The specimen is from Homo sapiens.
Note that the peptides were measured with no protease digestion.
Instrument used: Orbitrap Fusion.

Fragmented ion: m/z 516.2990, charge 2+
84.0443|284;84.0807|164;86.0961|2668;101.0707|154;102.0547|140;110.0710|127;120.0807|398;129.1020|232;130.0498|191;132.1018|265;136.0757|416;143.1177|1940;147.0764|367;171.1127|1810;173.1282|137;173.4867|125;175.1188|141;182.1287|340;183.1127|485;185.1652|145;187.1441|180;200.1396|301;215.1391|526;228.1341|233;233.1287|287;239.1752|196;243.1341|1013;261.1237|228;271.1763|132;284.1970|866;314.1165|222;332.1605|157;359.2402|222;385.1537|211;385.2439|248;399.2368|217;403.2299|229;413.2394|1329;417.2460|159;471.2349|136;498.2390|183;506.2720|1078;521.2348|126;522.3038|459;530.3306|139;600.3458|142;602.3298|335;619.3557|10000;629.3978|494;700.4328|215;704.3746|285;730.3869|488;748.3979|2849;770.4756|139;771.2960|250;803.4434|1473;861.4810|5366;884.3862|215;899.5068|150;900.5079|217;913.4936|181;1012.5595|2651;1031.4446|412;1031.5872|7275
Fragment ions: 84.0443 is imm E-H2O, 86.0961 is imm L/I, 102.0547 is imm E, 132.1018 is y1, 136.0757 is imm Y, 143.1177 is a2, 171.1127 is b2, 215.1391 is internal LE-CO, 233.1287 is internal PY-CO, 243.1341 is internal LE, 261.1237 is internal PY, 271.1763 is y2-NH3, 284.1970 is b3, 332.1605 is internal PYA, 359.2402 is y3, 385.2439 is a4, 413.2394 is b4, 522.3038 is y4, 602.3298 is y5-NH3, 619.3557 is y5, 730.3869 is y6-H2O, 748.3979 is y6, 861.4810 is y7, 1031.5872 is prec
Best candidate: AVLEPYARL (0.99)
Calculated monoisotopic mass: 1030.5811 Da
Intensity explained: 75%
Bond coverage: 6 of 8
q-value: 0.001
Protein: Tribbles homolog 3 (TRIB3, Q96RU7)
Location: 106-114
Protein's organism: Homo sapiens
Probably co-isolated: QVCAIIERV, charge 2, m/z 515.79; its peaks: 228.1341 is b2, 403.2299 is y3, 629.3978 is y5, 700.4328 is y6, 803.4434 is y7, 913.4936 is b8